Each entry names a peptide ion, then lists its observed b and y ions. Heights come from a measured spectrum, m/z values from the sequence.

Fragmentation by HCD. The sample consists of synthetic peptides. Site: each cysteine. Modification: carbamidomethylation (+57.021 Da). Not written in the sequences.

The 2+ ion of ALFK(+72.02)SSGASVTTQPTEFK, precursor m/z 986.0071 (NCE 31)
147.113	188	y1+
185.128	339	b2+
294.181	140	y2+
332.197	279	b3+
423.224	134	y3+
524.271	58	y4+
532.313	146	b4+
619.345	85	b5+
621.324	999	y5+
720.354	54	y14++
724.375	7	b14++
749.383	102	y6+
763.398	31	b7+
820.412	6	y15++
834.436	16	b8+
839.420	3	b16++
850.430	194	y7+
921.468	105	b9+
951.478	352	y8+
1050.547	187	y9+
1121.584	70	b11+
1137.579	260	y10+
1208.616	53	y11+
1265.637	104	y12+
1352.669	239	y13+
1439.701	648	y14+
1639.817	71	y15+
1677.833	21	b16+
1786.886	9	y16+

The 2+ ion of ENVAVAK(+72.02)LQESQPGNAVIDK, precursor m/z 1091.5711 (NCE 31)
147.113	137	y1+
244.093	177	b2+
262.140	310	y2+
343.161	325	b3+
375.224	335	y3+
414.198	420	b4+
474.292	238	y4+
513.267	273	b5+
545.329	110	y5+
584.304	179	b6+
643.323	31	y12++
659.372	51	y6+
685.352	103	b12++
716.394	83	y7+
784.420	265	b7+
799.923	31	y14++
813.446	999	y8+
819.410	10	b15++
835.441	14	y15++
884.976	17	y16++
897.504	181	b8+
904.463	103	b17++
941.505	87	y9+
1018.518	2	b19++
1025.563	41	b9+
1028.537	321	y10+
1154.605	68	b10+
1157.580	319	y11+
1241.637	11	b11+
1285.638	158	y12+
1369.696	36	b12+
1398.722	226	y13+
1523.770	33	b14+
1598.838	132	y14+
1669.875	204	y15+
1768.944	62	y16+
1839.981	10	y17+

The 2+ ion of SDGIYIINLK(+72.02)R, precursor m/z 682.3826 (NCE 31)
175.119	512	y1+
203.066	248	b2+
260.088	949	b3+
373.172	236	b4+
375.235	97	y2+
488.319	100	y3+
496.300	12	y7++
536.235	98	b5+
602.362	378	y4+
649.319	53	b6+
715.446	862	y5+
762.403	6	b7+
828.530	675	y6+
876.446	1	b8+
989.530	3	b9+
991.594	999	y7+
1104.678	42	y8+
1161.699	43	y9+
1276.726	3	y10+

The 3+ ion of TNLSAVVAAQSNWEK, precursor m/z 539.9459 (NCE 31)
147.113	999	y1+
216.098	239	b2+
276.155	78	y2+
329.182	265	b3+
332.158	19	y5++
396.188	31	y6++
416.214	13	b4+
431.706	63	y7++
462.235	71	y3+
487.251	60	b5+
576.278	110	y4+
586.320	155	b6+
663.310	223	y5+
685.388	138	b7+
756.425	11	b8+
791.368	209	y6+
827.462	5	b9+
862.405	107	y7+
933.442	82	y8+

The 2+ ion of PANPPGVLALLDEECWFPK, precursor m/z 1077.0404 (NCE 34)
147.113	200	y1+
169.097	59	b2+
244.166	999	y2+
380.193	94	b4+
391.234	390	y3+
477.246	102	b5+
577.313	92	y4+
633.336	143	b7+
737.344	144	y5+
746.420	78	b8+
866.387	84	y6+
995.429	96	y7+
1110.456	143	y8+
1223.540	119	y9+
1336.624	76	y10+
1407.661	62	y11+
1520.745	107	y12+

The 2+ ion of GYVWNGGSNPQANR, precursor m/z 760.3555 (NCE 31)
175.119	263	y1+
221.092	752	b2+
289.162	124	y2+
320.160	407	b3+
360.199	163	y3+
450.718	15	y9++
488.258	31	y4+
506.240	109	b4+
507.739	9	y10++
585.310	634	y5+
600.779	2	y11++
620.283	42	b5+
677.304	19	b6+
699.353	183	y6+
786.385	137	y7+
821.358	3	b8+
843.407	277	y8+
900.428	853	y9+
935.401	3	b9+
1014.471	999	y10+
1160.512	3	b11+
1200.550	364	y11+
1299.619	52	y12+